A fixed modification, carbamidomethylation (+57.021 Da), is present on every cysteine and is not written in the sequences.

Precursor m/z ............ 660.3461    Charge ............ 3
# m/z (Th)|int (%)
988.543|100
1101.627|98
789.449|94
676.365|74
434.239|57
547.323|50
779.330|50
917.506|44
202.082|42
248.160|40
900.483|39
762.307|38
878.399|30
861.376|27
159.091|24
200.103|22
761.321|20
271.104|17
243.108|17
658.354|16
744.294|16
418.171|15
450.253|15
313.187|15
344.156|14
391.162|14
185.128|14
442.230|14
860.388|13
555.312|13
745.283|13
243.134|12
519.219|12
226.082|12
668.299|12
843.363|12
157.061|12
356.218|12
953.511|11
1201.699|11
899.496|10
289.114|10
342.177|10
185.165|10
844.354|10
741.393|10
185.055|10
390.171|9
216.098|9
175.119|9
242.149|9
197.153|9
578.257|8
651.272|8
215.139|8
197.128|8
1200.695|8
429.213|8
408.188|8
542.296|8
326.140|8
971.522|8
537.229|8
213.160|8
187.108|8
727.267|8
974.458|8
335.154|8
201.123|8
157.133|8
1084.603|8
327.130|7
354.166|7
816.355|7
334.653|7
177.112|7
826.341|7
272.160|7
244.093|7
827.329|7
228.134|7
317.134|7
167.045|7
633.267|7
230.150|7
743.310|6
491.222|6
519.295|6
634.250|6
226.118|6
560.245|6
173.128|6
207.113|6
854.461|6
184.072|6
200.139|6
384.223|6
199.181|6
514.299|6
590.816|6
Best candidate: SNSFTNQVLAQIELWTK
Assignment confidence: 0.99
Precursor mass error: +0.2 ppm
Matched intensity: 77%
Bond coverage: 13 of 16
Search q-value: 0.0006
Organism: Drosophila melanogaster
Assigned peaks: 157.13 is int(LA-CO), 159.09 is W immonium, 184.07 is b2-H2O, 185.06 is b2-NH3, 185.13 is int(LA), 185.17 is int(VL-CO), 200.10 is int(AQ), 200.14 is int(QV-CO), 202.08 is b2, 213.16 is int(VL), 215.14 is int(IE-CO), 216.10 is int(TN), 228.13 is int(QV), 230.15 is y2-H2O, 242.15 is int(QI), 243.11 is int(NQ), 243.13 is int(IE), 248.16 is y2, 271.10 is b3-H2O, 289.11 is b3, 313.19 is int(LAQ), 342.18 is int(NQV), 344.16 is int(TNQ), 356.22 is int(IEL), 418.17 is b4-H2O, 429.21 is int(ELW), 434.24 is y3, 442.23 is int(AQIE), 450.25 is y7-H2O 2+, 491.22 is int(FTNQ), 519.22 is b5-H2O, 537.23 is b5, 542.30 is int(IELW), 547.32 is y4, 633.27 is b6-H2O, 634.25 is b6-NH3, 651.27 is b6, 658.35 is y5-H2O, 676.37 is y5, 761.32 is b7-H2O, 762.31 is b7-NH3, 779.33 is b7, 789.45 is y6, 860.39 is b8-H2O, 861.38 is b8-NH3, 878.40 is b8, 899.50 is y7-H2O, 900.48 is y7-NH3, 917.51 is y7, 971.52 is y8-NH3, 974.46 is b9-NH3, 988.54 is y8, 1084.60 is y9-NH3, 1101.63 is y9, 1200.70 is y10, 1201.70 is y10 isotope

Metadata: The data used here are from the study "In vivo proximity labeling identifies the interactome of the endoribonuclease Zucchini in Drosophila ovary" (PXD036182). The sample material stems from Drosophila melanogaster. TurboID proximity labeling in Drosophila ovaries was used to map the proximal proteome of the piRNA biogenesis endoribonuclease Zucchini (Zuc). Biotinylated peptides from ovaries expressing Zuc-TurboID were compared with a control TurboID construct, here a nuclear export signal (NES) TurboID. Experimental condition: material: ovary; genotype: transgenic Zucchini-TurboID; treatment: bait: Zucchini-TurboID; extract: streptavidin-enriched biotinylated peptides. The peptides come from proteins digested with trypsin. How were the spectra acquired? On Orbitrap Eclipse, using HCD.